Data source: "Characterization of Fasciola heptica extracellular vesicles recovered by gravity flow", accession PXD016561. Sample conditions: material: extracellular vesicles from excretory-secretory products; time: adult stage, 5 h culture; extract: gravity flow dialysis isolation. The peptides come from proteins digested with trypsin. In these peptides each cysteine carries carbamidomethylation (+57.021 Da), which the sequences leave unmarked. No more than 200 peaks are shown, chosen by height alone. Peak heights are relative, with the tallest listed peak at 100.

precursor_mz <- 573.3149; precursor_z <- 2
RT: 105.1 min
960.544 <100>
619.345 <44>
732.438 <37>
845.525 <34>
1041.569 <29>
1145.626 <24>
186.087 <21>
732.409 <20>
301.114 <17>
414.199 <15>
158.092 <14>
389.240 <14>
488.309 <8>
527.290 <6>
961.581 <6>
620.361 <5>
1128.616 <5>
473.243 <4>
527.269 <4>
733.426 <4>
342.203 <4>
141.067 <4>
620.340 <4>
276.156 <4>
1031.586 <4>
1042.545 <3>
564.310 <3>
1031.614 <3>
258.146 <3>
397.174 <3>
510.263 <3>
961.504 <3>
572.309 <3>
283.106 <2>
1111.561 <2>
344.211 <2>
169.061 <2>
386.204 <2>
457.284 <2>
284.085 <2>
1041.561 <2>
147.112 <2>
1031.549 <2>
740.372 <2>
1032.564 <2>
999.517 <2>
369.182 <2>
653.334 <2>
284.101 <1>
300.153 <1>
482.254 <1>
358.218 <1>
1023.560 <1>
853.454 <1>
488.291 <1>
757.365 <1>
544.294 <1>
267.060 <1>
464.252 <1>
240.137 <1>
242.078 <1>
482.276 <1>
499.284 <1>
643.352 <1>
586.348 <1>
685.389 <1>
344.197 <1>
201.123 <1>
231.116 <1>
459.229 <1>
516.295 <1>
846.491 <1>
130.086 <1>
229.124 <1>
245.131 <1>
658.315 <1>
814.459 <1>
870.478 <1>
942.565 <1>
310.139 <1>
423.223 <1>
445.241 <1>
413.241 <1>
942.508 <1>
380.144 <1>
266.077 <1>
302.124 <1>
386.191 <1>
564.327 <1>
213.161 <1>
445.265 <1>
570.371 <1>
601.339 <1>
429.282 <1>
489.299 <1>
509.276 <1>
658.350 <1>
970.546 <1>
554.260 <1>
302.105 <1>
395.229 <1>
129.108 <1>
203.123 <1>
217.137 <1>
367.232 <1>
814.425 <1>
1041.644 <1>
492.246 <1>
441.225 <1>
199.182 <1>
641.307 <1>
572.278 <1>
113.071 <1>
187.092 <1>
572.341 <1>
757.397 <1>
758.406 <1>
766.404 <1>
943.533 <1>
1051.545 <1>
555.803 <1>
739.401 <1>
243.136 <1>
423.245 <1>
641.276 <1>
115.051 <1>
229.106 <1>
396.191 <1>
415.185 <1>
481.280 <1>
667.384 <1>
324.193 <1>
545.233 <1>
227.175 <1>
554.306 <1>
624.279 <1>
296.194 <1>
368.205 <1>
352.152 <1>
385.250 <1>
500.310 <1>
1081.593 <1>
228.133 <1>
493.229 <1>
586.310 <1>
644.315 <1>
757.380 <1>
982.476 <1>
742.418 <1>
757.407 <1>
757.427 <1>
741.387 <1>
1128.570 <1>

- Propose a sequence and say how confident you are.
  1. NADLIMVLEK, confident, 99%

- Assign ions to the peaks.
  147.112 = y1; 276.156 = y2; 389.240 = y3; 488.309 = y4; 619.345 = y5; 732.438 = y6; 845.525 = y7; 960.544 = y8; 1031.586 = y9; 516.295 = y9^2+; 186.087 = b2; 301.114 = b3; 414.199 = b4; 527.290 = b5; 658.315 = b6; 757.397 = b7; 870.478 = b8; 999.517 = b9; 130.086 = y1-17; 258.146 = y2-18; 601.339 = y5-18; 169.061 = b2-17; 283.106 = b3-18; 284.085 = b3-17; 396.191 = b4-18; 397.174 = b4-17; 509.276 = b5-18; 510.263 = b5-17; 740.372 = b7-17; 853.454 = b8-17; 158.092 = a2; 386.204 = a4; 564.310 = p-18^2+; 1145.626 = p; 199.182 = internal LI-28; 203.123 = internal MV-28; 213.161 = internal VL; 217.137 = internal IM-28; 227.175 = internal LI; 231.116 = internal MV; 243.136 = internal LE; 245.131 = internal IM; 342.203 = internal DLI; 358.218 = internal LIM; 413.241 = internal ADLI; 457.284 = internal LIMV; 473.243 = internal DLIM; 187.092 = b2 13C

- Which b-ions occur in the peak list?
  b2, b3, b4, b5, b6, b7, b8 and b9.

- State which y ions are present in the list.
  y1, y2, y3, y4, y5, y6, y7, y8 and y9.

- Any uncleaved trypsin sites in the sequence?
  None present.

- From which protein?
  Multidrug resistance protein 2 (D915_007347, A0A4E0RJS6), residues 559 to 568; number of other genes with the same peptide: 1.